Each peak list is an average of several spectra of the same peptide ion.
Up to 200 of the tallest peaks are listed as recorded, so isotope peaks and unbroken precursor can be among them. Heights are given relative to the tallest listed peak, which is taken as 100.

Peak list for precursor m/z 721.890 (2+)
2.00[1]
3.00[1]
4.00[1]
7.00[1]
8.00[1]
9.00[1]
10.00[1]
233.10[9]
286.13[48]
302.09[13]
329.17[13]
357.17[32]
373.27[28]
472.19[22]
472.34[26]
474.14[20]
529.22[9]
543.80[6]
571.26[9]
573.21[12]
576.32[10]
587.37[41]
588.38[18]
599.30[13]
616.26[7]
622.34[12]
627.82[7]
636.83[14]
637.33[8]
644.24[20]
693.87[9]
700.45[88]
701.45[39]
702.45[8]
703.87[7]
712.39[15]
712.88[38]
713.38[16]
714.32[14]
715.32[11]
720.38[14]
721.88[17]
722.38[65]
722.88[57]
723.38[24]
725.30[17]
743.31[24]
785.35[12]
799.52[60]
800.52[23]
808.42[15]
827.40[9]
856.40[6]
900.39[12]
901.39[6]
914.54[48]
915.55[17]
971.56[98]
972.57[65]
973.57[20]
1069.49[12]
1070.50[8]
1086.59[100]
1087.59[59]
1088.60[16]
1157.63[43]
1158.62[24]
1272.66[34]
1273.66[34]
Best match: GLDADGDVLDVILK 0.99
Mods: none | Elemental formula: C63H107N15O23 | Calculated mass: 1441.7664 Da | Explained intensity: 77% | Bonds covered: 10 of 13
Ions assigned:
286.13 → b3
302.09 → int DAD
329.17 → a4
357.17 → b4
373.27 → y3
472.19 → b5
472.34 → y4
529.22 → b6
543.80 → y10(2+)
587.37 → y5
588.38 → y5 iso1
616.26 → a7
627.82 → y12-H2O(2+)
636.83 → y12(2+)
637.33 → y12(2+) iso1
644.24 → b7
700.45 → y6
701.45 → y6 iso1
702.45 → y6 iso2
712.88 → parent-H2O(2+)
713.38 → parent-H2O(2+) iso1
715.32 → a8
721.88 → parent(2+)
725.30 → b8-H2O
743.31 → b8
799.52 → y7
800.52 → y7 iso1
856.40 → b9
914.54 → y8
915.55 → y8 iso1
971.56 → y9
972.57 → y9 iso1
973.57 → y9 iso2
1086.59 → y10
1087.59 → y10 iso1
1088.60 → y10 iso2
1157.63 → y11
1158.62 → y11 iso1
1272.66 → y12
1273.66 → y12 iso1

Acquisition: The sample comes from Zea mays. Fragmented by CID.